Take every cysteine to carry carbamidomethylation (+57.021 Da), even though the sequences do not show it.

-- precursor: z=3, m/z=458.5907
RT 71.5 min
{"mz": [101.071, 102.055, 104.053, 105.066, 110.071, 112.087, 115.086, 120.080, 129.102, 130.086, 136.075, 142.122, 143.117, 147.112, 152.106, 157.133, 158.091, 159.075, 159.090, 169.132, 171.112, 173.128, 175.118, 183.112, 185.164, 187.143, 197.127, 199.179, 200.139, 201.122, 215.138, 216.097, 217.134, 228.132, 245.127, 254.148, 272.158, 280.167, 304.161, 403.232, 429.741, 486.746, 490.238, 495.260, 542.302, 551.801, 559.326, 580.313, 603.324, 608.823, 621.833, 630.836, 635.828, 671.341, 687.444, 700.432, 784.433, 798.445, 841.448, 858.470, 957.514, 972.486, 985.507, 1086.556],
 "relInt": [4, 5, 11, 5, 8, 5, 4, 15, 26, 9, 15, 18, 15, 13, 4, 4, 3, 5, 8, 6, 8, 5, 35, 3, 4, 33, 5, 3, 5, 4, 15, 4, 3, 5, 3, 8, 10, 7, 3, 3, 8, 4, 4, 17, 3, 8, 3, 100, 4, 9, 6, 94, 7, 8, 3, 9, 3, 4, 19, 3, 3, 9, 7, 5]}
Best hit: ITGLMGIERVER
Posterior probability: 99%
Chemical formula: C58H104N18O18S
Monoisotopic mass: 1372.7497 Da
Mass error: +0.4 ppm
Matched intensity: 66%
Order taken from the database: G6-E8
Explained peaks:
- E immonium, 102.06
- M immonium, 104.05
- R-NH3 immonium, 112.09
- internal GL-CO, 143.12
- y1-NH3, 158.09
- internal TG, 159.08
- internal GL, 171.11
- y1, 175.12
- a2, 187.14
- b2-H2O, 197.13
- b2, 215.14
- b3-H2O, 254.15
- b3, 272.16
- y4++, 280.17
- y2, 304.16
- y3, 403.23
- y7++, 429.74
- y8-NH3++, 486.75
- y8++, 495.26
- y4-NH3, 542.30
- y9++, 551.80
- y4, 559.33
- y10++, 580.31
- y11-H2O++, 621.83
- y11++, 630.84
- y5-NH3, 671.34
- y6-NH3, 784.43
- y7-NH3, 841.45
- y7, 858.47
- y8-NH3, 972.49

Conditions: Proteins were proteolysed with trypsin. Instrument: Q Exactive Plus; fragmentation: HCD.